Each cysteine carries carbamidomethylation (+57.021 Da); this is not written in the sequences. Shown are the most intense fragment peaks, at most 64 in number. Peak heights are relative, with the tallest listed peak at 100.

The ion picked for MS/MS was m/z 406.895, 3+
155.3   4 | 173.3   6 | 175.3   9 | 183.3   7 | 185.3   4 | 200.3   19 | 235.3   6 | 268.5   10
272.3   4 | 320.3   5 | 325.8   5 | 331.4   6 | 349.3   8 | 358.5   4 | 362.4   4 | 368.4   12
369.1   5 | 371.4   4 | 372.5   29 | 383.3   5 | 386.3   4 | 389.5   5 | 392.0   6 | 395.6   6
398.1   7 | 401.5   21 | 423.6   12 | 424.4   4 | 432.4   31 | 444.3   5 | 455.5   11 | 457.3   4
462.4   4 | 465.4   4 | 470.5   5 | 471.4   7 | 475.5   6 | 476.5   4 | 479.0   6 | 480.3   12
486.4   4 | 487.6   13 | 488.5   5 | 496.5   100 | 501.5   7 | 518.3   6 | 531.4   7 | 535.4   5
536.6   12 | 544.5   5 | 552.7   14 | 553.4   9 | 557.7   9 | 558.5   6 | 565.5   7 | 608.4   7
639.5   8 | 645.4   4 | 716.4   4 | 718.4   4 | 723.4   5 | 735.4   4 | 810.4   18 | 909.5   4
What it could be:
  NIKQAEFGRR - almost certain, 99%
Theoretical neutral mass: 1217.6629 Da
Matched intensity: 35%
Bonds covered: 6 of 9
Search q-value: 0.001
Measured neutral mass: 1217.663 Da
Order taken from the database: A5-E6, F7-R9
Marked peaks:
155.3   4 = ? | 173.3   6 = ? | 175.3   9 = y1 | 183.3   7 = ? | 185.3   4 = ? | 200.3   19 = a2 | 235.3   6 = ? | 268.5   10 = y4^2
272.3   4 = ? | 320.3   5 = ? | 325.8   5 = ? | 331.4   6 = ? | 349.3   8 = ? | 358.5   4 = ? | 362.4   4 = ? | 368.4   12 = y6^2
369.1   5 = ? | 371.4   4 = ? | 372.5   29 = ? | 383.3   5 = ? | 386.3   4 = ? | 389.5   5 = ? | 392.0   6 = ? | 395.6   6 = ?
398.1   7 = ? | 401.5   21 = ? | 423.6   12 = ? | 424.4   4 = ? | 432.4   31 = y7^2 | 444.3   5 = ? | 455.5   11 = ? | 457.3   4 = ?
462.4   4 = ? | 465.4   4 = ? | 470.5   5 = ? | 471.4   7 = ? | 475.5   6 = ? | 476.5   4 = ? | 479.0   6 = ? | 480.3   12 = ?
486.4   4 = ? | 487.6   13 = ? | 488.5   5 = ? | 496.5   100 = y8^2 | 501.5   7 = ? | 518.3   6 = ? | 531.4   7 = ? | 535.4   5 = y4
536.6   12 = ? | 544.5   5 = ? | 552.7   14 = y9^2 | 553.4   9 = ? | 557.7   9 = ? | 558.5   6 = ? | 565.5   7 = ? | 608.4   7 = ?
639.5   8 = ? | 645.4   4 = ? | 716.4   4 = ? | 718.4   4 = ? | 723.4   5 = ? | 735.4   4 = y6 | 810.4   18 = ? | 909.5   4 = ?

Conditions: Species: Pogona vitticeps. The enzyme used for digestion was trypsin. The instrument used was Orbitrap Fusion Lumos. Fragment tolerance: 0.5 m/z.